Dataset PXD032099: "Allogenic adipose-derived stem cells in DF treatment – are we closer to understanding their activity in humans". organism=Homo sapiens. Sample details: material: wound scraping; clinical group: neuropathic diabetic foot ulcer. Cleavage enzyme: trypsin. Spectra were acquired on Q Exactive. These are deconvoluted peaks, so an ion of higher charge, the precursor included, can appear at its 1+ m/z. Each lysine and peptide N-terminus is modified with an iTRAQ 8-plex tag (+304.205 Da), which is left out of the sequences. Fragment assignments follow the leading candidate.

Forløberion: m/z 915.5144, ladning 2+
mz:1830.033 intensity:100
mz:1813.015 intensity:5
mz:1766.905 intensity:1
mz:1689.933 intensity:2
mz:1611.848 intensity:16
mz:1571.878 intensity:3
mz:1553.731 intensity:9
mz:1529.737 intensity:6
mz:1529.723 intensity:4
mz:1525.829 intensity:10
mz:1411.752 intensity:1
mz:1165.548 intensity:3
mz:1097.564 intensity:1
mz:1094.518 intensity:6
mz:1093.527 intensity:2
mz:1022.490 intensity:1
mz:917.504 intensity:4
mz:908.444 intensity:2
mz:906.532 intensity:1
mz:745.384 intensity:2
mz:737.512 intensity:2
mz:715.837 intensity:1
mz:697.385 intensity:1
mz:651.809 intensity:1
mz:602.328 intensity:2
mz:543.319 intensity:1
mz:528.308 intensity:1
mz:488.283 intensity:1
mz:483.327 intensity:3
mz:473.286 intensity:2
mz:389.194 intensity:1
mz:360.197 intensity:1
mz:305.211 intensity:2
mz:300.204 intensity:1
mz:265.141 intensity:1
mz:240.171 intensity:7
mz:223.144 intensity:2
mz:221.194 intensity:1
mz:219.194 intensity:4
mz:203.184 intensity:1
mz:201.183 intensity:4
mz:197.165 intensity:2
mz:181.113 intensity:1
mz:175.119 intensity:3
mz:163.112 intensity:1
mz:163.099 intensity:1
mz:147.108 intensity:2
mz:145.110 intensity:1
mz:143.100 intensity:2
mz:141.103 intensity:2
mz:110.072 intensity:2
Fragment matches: 175.119 y1 +R, 360.197 y3 +AN, 473.286 y4 +I, 602.328 y5 +E, 1022.490 y8 +QYE, 1093.527 y9 +A, 737.512 b1 +K, 1830.033 precursor, 305.211 cleaved tag
Best candidate: KAQYEEIANR
Chance of being right: 90%
Next best: none
PTMs: only the fixed ones; Elemental formula: C66[13C]14H132N22[15N]2O24; Precursor error: -6.2 ppm; Matched intensity: 48%; Bonds covered: 6 of 9; From protein: Keratin, type II cytoskeletal 5 (KRT5, P13647); Precursor neutral mass: 1829.014 Da